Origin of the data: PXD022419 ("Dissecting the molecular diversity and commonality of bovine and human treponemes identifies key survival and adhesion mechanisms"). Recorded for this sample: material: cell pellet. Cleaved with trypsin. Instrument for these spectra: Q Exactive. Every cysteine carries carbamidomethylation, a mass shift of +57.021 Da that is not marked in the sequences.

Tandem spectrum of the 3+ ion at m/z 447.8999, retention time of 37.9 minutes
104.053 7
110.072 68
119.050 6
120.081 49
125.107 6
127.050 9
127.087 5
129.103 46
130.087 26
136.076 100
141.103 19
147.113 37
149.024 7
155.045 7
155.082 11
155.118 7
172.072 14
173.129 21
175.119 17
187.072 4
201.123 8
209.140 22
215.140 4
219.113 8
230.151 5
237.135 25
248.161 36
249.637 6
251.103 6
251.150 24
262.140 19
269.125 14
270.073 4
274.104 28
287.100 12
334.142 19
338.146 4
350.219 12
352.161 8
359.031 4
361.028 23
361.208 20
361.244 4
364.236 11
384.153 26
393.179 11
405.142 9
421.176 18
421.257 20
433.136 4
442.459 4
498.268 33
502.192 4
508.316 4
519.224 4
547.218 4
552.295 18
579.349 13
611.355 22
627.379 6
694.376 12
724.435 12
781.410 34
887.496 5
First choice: APGNDYLLHVDK
Confidence in the match: 0.99
Next best: -
Theoretical neutral mass: 1340.6725 Da; Error: +4.0 ppm; Share of listed intensity explained: 47%; Backbone bonds with an ion: 7 of 11; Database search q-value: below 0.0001; Order not shown by the fragments: A1-D5
Marked peaks:
147.113	y1
262.140	y2
361.208	y3
498.268	y4
249.637	y4^2+
611.355	y5
724.435	y6
887.496	y7
129.103	y1-18
130.087	y1-17
141.103	a2
269.125	int. PGN
287.100	int. GND
350.219	int. LHV
352.161	int. HVD
364.236	int. LLH
384.153	int. PGND
547.218	int. PGNDY
110.072	imm. H
136.076	imm. Y